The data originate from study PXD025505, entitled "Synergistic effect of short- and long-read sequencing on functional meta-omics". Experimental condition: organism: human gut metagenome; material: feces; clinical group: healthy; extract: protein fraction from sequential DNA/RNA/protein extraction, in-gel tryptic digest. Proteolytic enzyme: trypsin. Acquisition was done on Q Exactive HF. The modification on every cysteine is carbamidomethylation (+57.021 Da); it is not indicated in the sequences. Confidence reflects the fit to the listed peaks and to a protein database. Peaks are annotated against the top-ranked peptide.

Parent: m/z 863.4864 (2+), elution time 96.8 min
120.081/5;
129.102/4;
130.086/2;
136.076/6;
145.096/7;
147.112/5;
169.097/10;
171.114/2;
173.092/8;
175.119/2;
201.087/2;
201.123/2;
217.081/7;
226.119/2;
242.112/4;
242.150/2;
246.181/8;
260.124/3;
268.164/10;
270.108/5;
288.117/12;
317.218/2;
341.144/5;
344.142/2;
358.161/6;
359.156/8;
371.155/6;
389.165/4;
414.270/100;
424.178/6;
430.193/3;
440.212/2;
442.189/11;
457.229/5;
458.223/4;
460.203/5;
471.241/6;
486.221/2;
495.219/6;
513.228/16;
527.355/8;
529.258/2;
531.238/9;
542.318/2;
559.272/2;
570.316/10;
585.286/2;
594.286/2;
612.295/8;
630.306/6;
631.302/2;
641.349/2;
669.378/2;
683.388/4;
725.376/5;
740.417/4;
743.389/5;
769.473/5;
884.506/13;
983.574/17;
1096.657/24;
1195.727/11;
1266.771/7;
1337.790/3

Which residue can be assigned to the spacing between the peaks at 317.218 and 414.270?
Gap 97.052: proline (P), residue mass 97.053.

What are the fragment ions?
* 147.112 = y1
* 246.181 = y2
* 317.218 = y3
* 414.270 = y4
* 527.355 = y5
* 769.473 = y7
* 884.506 = y8
* 983.574 = y9
* 1096.657 = y10
* 1195.727 = y11
* 1266.771 = y12
* 1337.790 = y13
* 173.092 = b2
* 260.124 = b3
* 389.165 = b4
* 460.203 = b5
* 531.238 = b6
* 630.306 = b7
* 743.389 = b8
* 129.102 = y1-H2O
* 130.086 = y1-NH3
* 242.112 = b3-H2O
* 371.155 = b4-H2O
* 442.189 = b5-H2O
* 513.228 = b6-H2O
* 612.295 = b7-H2O
* 725.376 = b8-H2O
* 145.096 = a2
* 169.097 = int. PA
* 171.114 = int. AV
* 201.087 = int. EA
* 217.081 = int. SE
* 242.150 = int. AAV
* 268.164 = int. PAV
* 270.108 = int. ASE-H2O
* 288.117 = int. ASE
* 344.142 = int. VDE
* 358.161 = int. DEL
* 359.156 = int. ASEA
* 457.229 = int. LVDE
* 471.241 = int. DELI

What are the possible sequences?
TASEAAVLVDELIPAVK [almost certain]

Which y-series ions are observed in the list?
y1, y2, y3, y4, y5, y7, y8, y9, y10, y11, y12 and y13.

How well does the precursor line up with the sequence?
Error in ppm: +1.3 (calculated m/z 863.4853).

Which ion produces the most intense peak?
m/z: 414.270 | Ion: y4 | Description: the last 4 residues (PAVK), charge 1+

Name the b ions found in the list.
b2, b3, b4, b5, b6, b7 and b8.